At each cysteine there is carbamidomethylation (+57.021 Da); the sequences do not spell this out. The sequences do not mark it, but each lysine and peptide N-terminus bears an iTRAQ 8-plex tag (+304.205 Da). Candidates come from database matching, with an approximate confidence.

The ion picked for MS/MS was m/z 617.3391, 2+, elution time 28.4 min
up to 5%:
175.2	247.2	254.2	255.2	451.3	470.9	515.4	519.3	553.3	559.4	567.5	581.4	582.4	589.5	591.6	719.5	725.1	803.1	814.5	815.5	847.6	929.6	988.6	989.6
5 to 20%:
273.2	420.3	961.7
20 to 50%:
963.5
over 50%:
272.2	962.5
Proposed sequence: DVSLQDPR [99%]
Theoretical neutral mass: 1232.6668 Da | Share of listed intensity explained: 82% | Bond coverage: 3 of 7 | Neutral mass: 1232.664 Da
Annotation: y(1) 175.2; y(2)-H2O 254.2; y(2) 272.2; b(1) 420.3; y(7) 814.5; y(7) isotope 815.5; b(6) 962.5; b(6) isotope 963.5

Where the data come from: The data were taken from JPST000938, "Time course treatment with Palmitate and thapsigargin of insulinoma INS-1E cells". Organism(s): Rattus rattus. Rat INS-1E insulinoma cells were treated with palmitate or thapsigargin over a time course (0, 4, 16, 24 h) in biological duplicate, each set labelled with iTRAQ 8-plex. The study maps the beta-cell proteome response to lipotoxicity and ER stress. Protease for the digest: trypsin. Tandem mass spectra were obtained on LTQ Orbitrap Velos by means of CID fragmentation. MS2 resolution: low (0.5 m/z tolerance).